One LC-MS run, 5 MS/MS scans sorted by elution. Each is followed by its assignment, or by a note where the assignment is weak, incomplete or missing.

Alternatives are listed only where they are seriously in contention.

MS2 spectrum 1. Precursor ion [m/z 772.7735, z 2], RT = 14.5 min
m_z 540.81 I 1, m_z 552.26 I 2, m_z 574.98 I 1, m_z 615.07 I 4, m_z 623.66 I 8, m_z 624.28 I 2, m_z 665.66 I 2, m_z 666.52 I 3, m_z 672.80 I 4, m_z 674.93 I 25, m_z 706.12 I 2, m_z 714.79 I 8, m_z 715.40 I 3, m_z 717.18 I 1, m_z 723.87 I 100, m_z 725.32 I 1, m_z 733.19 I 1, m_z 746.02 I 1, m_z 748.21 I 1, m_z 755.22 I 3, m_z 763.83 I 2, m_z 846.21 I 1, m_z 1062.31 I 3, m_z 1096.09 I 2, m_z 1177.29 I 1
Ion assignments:
y_11-H3PO4++: 623.66
y_11++: 672.80
prec-H3PO4++: 723.87
y_7-H3PO4: 748.21
y_9: 1062.31
Interpretation: SLS[+79.9663]DSES[+79.9663]DDSKSK (40%) / SLS[+79.9663]DSESDDS[+79.9663]KSK (20%) / SLS[+79.9663]DSESDDSKS[+79.9663]K (15%) / SLS[+79.9663]DS[+79.9663]ESDDSKSK (10%)
The peaks do not settle the modification site.
Observed mass: 1543.532 Da

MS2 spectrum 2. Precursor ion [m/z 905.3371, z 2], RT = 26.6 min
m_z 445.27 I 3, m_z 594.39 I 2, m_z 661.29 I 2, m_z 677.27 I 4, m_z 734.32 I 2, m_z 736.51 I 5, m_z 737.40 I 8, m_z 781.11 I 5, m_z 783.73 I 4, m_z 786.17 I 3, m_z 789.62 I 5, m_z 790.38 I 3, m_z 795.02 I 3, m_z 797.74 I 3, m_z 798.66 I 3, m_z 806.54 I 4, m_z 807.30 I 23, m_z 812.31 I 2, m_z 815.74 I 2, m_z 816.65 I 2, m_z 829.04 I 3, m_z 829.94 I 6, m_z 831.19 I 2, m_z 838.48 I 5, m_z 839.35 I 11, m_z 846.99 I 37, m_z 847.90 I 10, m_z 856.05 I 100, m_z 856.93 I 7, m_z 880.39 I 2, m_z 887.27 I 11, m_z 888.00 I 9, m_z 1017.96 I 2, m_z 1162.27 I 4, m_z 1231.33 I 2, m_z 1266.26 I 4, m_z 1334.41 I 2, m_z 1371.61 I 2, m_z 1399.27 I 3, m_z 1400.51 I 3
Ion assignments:
y_3: 445.27
y_6: 786.17
prec-H3PO4++: 856.05
y_7: 887.27
y_9: 1162.27
Interpretation: [+42.0106]-TTC[+57.0215]SRQFTSSS[+79.9663]S[+79.9663]MK (15%) / [+42.0106]-TTC[+57.0215]SRQFTSS[+79.9663]SS[+79.9663]MK (10%) / [+42.0106]-TTC[+57.0215]SRQFTS[+79.9663]SSS[+79.9663]MK (10%) / [+42.0106]-TTC[+57.0215]SRQFTSS[+79.9663]S[+79.9663]SMK (5%)
The peaks do not settle the modification site.
Observed mass: 1808.660 Da

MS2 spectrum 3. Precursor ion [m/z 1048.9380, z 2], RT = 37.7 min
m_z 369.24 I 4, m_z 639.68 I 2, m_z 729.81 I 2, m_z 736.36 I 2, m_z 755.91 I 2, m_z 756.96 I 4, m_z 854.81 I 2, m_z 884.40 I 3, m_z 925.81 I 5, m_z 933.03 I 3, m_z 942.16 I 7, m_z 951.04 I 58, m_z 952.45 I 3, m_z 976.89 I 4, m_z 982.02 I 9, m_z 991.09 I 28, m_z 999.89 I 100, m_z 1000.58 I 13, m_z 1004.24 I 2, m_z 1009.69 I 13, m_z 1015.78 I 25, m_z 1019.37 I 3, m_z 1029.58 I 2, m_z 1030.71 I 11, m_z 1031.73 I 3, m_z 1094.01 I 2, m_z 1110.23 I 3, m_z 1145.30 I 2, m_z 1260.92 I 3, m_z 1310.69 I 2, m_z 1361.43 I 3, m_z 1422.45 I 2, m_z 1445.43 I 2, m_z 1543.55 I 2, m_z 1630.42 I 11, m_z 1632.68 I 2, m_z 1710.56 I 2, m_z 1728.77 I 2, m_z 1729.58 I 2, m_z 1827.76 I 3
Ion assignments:
y_3: 369.24
y_6: 736.36
b_7-H2O: 884.40
y_8: 952.45
prec-H3PO4++: 999.89
b_8: 1030.71
b_8 M+1: 1031.73
b_9: 1145.30
b_11: 1361.43
y_12: 1445.43
b_13-H2O: 1543.55
b_14-H3PO4: 1630.42
b_14-H2O: 1710.56
b_14: 1728.77
y_15: 1827.76
Interpretation: RLS[+79.9663]QSSYQDSESLS[+79.9663]PPR (20%) / RLSQS[+79.9663]SYQDSESLS[+79.9663]PPR (20%) / RLS[+79.9663]QSSYQDSES[+79.9663]LSPPR (15%) / RLSQS[+79.9663]SYQDSES[+79.9663]LSPPR (10%)
The peaks do not settle the modification site.
Observed mass: 2095.861 Da

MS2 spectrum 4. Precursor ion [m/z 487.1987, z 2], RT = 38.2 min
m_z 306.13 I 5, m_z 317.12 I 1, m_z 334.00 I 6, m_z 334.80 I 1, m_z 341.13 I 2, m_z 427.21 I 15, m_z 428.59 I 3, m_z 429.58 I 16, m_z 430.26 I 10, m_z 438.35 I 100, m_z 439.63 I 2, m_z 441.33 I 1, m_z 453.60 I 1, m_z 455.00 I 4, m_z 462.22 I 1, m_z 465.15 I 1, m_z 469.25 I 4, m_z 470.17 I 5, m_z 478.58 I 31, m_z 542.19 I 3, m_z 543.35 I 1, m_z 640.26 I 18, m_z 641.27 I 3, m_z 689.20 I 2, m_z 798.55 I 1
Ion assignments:
a_2: 306.13
b_2: 334.00
y_3-H3PO4: 341.13
prec-H3PO4++: 438.35
y_4-H3PO4: 455.00
prec-H2O++: 478.58
y_5-H3PO4: 542.19
y_5-H3PO4 M+1: 543.35
y_5: 640.26
y_5 M+1: 641.27
Interpretation: WFSNPS[+79.9663]R (40%) / WFS[+79.9663]NPSR (35%)
The peaks do not settle the modification site.
Observed mass: 972.383 Da

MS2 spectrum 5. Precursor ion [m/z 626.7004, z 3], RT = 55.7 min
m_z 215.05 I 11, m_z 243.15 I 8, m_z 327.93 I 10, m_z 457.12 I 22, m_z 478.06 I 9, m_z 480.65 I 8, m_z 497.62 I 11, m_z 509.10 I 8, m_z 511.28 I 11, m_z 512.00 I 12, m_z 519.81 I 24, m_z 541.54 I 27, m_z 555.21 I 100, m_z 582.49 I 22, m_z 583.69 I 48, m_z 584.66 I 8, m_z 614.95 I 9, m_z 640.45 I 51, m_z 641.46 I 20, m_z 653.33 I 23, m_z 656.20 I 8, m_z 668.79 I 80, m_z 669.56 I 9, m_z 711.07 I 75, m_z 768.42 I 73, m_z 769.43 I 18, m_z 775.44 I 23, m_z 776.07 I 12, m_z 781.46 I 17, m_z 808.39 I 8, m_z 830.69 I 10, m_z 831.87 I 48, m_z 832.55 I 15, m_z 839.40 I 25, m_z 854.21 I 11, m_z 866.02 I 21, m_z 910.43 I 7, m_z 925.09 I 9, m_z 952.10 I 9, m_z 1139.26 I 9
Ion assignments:
b_2: 215.05
b_4: 457.12
b_10++: 519.81
b_11++: 555.21
b_12++: 583.69
y_6: 640.45
y_6 M+1: 641.46
y_14-H2O++: 653.33
b_14++: 668.79
y_15++: 711.07
y_8: 768.42
y_8 M+1: 769.43
y_16++: 775.44
b_17++: 830.69
y_17++: 831.87
y_9: 839.40
b_8: 854.21
b_18++: 866.02
y_10: 910.43
Interpretation: DVLEPTQALAAGAVPILAK via the M+1 peak (90%)
Mods: none
Calculated monoisotopic mass: 1876.0670 Da
Observed mass: 1877.079 Da (M+1 peak)

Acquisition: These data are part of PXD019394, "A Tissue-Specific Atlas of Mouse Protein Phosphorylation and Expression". The sample originates from Mus musculus. Sample details: run type: fraction series; material: testis; extract: phosphopeptides, SCX-IMAC enrichment; fraction: 5. Enzyme used for proteolysis: trypsin. Which instrument and fragmentation? LTQ Orbitrap and CID. Fragments were measured at unit resolution, so match them within 0.5 m/z.